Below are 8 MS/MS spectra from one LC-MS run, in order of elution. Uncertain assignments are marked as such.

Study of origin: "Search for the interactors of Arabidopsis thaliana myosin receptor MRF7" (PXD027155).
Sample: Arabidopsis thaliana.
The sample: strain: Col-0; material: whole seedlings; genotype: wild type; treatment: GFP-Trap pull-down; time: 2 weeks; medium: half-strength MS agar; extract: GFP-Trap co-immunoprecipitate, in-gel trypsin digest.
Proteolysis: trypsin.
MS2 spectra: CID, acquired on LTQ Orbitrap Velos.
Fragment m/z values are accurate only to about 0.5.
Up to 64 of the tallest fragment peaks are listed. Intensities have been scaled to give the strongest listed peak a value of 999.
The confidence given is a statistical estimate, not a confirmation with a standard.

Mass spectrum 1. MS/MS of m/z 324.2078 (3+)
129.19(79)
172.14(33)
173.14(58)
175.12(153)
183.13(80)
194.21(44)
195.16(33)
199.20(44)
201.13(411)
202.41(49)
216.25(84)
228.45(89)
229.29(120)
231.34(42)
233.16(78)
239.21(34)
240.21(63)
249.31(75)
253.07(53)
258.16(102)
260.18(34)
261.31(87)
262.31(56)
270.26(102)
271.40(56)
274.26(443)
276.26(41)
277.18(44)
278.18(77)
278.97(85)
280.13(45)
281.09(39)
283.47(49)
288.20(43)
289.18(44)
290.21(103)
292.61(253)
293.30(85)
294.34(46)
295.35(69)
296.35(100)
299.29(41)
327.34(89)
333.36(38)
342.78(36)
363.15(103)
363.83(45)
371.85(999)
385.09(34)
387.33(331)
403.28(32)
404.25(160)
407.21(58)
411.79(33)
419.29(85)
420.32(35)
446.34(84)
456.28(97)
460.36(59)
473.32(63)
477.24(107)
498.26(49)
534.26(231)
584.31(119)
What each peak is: y1 +R (175.12), y2 +V (274.26), y3 +L (387.33), y4^2 +Q (258.16), b3 +KVV (327.34), b4 +E (456.28), b5 +Q (584.31), b5^2 (292.61), a3 (299.29)
Possible identities:
1. KVVEQLVR (0.80)
2. anything else (0.20)

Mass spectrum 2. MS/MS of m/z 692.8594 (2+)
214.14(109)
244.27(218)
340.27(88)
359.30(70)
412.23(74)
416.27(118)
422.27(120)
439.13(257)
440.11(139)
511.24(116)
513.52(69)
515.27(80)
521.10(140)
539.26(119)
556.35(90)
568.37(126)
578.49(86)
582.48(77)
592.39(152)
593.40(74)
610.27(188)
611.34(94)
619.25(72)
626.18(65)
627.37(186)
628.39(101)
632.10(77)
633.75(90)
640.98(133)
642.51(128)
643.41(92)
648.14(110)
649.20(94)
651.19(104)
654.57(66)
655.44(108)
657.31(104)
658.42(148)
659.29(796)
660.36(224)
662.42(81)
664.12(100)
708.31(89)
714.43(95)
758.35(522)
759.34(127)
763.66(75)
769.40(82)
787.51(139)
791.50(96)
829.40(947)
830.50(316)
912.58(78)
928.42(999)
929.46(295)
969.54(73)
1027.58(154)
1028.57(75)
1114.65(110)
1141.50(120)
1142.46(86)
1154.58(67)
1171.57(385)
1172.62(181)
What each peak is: y2 +PK (244.27), y3 +D[+57.0215] (416.27), y5 +DQ (659.29), y6 +V (758.35), y7 +A (829.40), y8 +V (928.42), y9 +V (1027.58), y10 +S (1114.65), y11 +G (1171.57), b2 +NV (214.14), b6 (556.35), b7 +A (627.37), b10 +VDQ (969.54), b11 +D[+57.0215] (1141.50), y11-NH3 (1154.58), b5-H2O (439.13), b6-NH3 (539.26), b7-NH3 (610.27), b8-H2O (708.31), b7-NH3 iso1 (611.34), b7 iso1 (628.39), y5 iso1 (660.36), y6 iso1 (759.34), y7 iso1 (830.50), y8 iso1 (929.46), y9 iso1 (1028.57), b11 iso1 (1142.46), y11 iso1 (1172.62)
Possible identities:
1. NVGSVVAVDQD[+57.0215]PK (0.60)
2. NVGSVVAVD[+57.0215]QDPK (0.10)
3. anything else (0.30)
The site of the modification is ambiguous.

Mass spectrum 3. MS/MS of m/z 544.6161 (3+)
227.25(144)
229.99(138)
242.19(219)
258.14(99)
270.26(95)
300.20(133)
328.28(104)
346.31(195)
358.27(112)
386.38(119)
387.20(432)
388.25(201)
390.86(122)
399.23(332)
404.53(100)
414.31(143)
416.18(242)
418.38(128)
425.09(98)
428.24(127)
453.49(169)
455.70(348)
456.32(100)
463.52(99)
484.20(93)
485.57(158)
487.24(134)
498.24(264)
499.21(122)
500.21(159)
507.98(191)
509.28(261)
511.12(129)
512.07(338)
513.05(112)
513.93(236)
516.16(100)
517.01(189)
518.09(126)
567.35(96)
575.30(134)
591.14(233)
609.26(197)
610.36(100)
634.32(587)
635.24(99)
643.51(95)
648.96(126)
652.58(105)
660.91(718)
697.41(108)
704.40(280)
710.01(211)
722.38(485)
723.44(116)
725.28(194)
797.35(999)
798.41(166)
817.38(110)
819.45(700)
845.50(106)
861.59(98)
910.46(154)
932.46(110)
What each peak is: y5 (634.32), y6 +Y (797.35), y6^2 (399.23), y7 +I (910.46), y7^2 (455.70), y8^2 +I (512.07), b2 +EQ (258.14), b5 +HTL (609.26), b6 +I (722.38), b7^2 +I (418.38), b10^2 +YD[+57.0215]D (643.51), b5 iso1 (610.36), y5 iso1 (635.24), b6 iso1 (723.44), y6 iso1 (798.41)
Possible identities:
1. EQHTLIIYD[+57.0215]DLSK (0.35)
2. EQHTLIIYDD[+57.0215]LSK (0.35)
3. anything else (0.30)
The site of the modification is ambiguous.

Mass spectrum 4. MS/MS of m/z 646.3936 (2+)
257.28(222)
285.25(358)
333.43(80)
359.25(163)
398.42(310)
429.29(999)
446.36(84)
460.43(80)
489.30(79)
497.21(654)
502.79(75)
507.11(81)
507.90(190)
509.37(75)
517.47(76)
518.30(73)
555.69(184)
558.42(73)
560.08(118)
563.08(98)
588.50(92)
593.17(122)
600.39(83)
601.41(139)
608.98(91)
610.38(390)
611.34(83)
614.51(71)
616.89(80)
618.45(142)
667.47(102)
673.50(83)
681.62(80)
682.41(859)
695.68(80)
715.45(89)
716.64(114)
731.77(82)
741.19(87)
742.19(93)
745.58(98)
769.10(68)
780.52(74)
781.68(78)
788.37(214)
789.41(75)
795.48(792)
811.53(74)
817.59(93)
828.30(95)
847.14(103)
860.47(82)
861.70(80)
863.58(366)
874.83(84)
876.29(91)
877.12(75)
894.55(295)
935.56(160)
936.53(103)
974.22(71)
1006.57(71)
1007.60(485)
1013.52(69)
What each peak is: y4 (429.29), y7 +GPV (682.41), y8 +I (795.48), y8^2 (398.42), y9 +V (894.55), y10 +L (1007.60), b2 +[+57.0215]-NI (285.25), b4 +LV (497.21), b5 +I (610.38), b6 +G (667.47), b8 +PV (863.58), a2 or y2-H2O (257.28), b5 iso1 (611.34)
Possible identities:
1. [+57.0215]-NILVIGPVPGQK (0.75)
2. anything else (0.25)

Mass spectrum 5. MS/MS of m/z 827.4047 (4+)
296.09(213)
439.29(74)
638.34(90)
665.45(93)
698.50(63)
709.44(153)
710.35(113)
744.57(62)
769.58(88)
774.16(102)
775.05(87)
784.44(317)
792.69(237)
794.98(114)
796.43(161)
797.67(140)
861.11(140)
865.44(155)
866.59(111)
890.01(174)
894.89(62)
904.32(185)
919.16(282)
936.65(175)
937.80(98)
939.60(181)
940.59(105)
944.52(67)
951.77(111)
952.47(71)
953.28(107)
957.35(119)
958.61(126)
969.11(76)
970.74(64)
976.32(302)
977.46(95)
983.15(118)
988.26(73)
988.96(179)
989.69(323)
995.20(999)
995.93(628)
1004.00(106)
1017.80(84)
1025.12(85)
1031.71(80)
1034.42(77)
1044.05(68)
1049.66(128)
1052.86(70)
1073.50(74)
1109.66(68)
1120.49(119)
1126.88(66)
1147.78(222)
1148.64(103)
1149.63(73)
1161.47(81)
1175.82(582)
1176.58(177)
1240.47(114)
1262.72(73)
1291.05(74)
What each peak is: y5 (665.45), y7 +TV (865.44), y8 +A (936.65), y9 +H (1073.50), y15^2 (904.32), y16^2 +A (939.60), y17^2 +V (988.96), y20^2 +PYI (1175.82), y20^3 (784.44), y21^2 +E (1240.47), y22^2 +T (1291.05), y22^3 (861.11), y23^3 +S (890.01), y24^3 +S (919.16), y26^3 +GD (976.32), y27^3 +G (995.20), y28^3 +Y (1049.66), b9 (957.35), b17^2 (969.11), a2 (296.09), y7 iso1 (866.59), y8 iso1 (937.80)
Possible identities:
1. C[+57.0215]YGGDSSTEPYIVAH[+57.0215]NQLLAHATVVDLYR (0.60)
2. C[+57.0215]YGGDSSTEPYIVAHNQLLAH[+57.0215]ATVVDLYR (0.05)
3. anything else (0.35)
The site of the modification is ambiguous.

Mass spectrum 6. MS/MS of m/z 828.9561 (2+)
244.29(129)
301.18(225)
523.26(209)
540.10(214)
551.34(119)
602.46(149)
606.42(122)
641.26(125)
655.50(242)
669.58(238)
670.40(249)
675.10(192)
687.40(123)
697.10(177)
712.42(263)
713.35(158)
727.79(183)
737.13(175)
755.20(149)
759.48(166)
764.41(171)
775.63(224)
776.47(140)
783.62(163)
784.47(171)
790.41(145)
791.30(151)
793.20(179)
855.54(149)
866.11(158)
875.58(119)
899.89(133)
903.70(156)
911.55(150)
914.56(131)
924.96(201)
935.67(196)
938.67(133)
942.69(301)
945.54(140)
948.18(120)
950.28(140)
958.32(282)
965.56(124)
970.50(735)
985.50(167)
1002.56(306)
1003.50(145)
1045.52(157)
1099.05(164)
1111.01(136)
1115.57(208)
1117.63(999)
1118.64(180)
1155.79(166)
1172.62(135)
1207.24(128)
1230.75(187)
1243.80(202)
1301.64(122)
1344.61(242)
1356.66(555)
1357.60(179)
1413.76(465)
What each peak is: none
Possible identities: no peptide assigned

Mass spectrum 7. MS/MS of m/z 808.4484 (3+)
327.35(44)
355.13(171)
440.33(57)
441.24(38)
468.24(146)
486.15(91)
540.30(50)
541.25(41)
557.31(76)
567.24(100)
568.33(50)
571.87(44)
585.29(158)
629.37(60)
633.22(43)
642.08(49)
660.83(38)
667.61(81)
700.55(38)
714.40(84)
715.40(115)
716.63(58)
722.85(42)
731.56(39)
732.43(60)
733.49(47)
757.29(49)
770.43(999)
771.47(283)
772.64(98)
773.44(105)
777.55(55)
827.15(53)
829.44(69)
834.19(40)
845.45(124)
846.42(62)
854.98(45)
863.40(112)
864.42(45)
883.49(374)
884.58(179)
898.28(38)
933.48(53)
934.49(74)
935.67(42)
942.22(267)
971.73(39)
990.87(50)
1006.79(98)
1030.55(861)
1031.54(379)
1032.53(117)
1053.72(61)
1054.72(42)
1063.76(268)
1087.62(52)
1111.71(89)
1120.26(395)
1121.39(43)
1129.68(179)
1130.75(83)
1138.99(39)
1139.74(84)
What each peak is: none
Possible identities: unidentified

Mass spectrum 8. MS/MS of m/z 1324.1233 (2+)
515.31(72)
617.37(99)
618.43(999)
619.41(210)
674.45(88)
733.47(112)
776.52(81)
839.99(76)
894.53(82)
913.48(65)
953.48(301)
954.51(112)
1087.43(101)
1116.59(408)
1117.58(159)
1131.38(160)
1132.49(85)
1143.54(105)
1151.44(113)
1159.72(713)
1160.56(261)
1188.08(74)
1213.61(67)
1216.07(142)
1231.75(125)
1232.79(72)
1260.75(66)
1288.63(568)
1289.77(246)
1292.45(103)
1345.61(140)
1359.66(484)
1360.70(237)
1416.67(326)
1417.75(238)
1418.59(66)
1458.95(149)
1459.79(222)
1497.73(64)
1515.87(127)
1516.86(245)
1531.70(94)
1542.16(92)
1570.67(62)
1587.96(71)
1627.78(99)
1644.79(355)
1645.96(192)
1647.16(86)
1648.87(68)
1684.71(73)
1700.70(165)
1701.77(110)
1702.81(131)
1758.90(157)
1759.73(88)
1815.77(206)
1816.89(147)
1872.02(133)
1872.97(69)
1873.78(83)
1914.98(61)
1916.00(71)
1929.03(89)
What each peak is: none
Possible identities: no peptide assigned